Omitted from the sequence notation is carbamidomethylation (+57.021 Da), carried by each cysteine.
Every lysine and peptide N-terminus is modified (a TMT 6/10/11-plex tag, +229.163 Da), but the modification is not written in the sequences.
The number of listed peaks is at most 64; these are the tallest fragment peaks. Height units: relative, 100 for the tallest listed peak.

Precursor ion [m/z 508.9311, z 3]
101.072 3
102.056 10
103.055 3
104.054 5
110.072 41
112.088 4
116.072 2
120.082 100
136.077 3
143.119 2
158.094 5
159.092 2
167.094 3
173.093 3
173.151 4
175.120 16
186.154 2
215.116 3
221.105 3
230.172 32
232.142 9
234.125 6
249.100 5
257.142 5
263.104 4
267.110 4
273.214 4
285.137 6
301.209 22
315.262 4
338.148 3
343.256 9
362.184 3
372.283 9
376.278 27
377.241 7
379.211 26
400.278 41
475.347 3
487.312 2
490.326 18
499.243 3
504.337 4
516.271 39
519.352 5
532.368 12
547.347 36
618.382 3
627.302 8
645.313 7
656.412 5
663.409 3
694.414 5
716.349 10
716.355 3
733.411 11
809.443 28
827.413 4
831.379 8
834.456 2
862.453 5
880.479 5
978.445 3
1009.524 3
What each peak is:
m/z 175.120: y1
m/z 232.142: y2
m/z 379.211: y3
m/z 516.271: y4
m/z 645.313: y5
m/z 716.349: y6
m/z 831.379: y7
m/z 978.445: y8
m/z 301.209: b1
m/z 400.278: b2
m/z 547.347: b3
m/z 694.414: b4
m/z 809.443: b5
m/z 880.479: b6
m/z 1009.524: b7
m/z 158.094: y1-17
m/z 215.116: y2-17
m/z 362.184: y3-17
m/z 499.243: y4-17
m/z 627.302: y5-18
m/z 273.214: a1
m/z 372.283: a2
m/z 519.352: a3
m/z 249.100: internal EH-18
m/z 257.142: internal HF-28
m/z 263.104: internal FD
m/z 267.110: internal EH
m/z 285.137: internal HF
m/z 338.148: internal AEH
m/z 102.056: immonium E
m/z 110.072: immonium H
m/z 112.088: immonium R-17
m/z 120.082: immonium F
m/z 230.172: cleaved tag
Ranked matches:
- AVFFDAEHFGR | 99%
Mods: only the fixed ones
Bonds covered: 10 of 10
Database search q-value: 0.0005
From protein: Hypothetical membrane spanning protein (H16_A1592, Q0KB97)
Observed mass: 1523.771 Da
Order not shown by the fragments: none

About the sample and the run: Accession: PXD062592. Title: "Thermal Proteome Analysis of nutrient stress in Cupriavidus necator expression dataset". The material is from Cupriavidus necator H16. Sample conditions: strain: H16; material: cells. Protein digestion was performed with trypsin. MS/MS acquired on Q Exactive. The peak lists were processed by MaxQuant, which moves fragments of known charge to their 1+ m/z.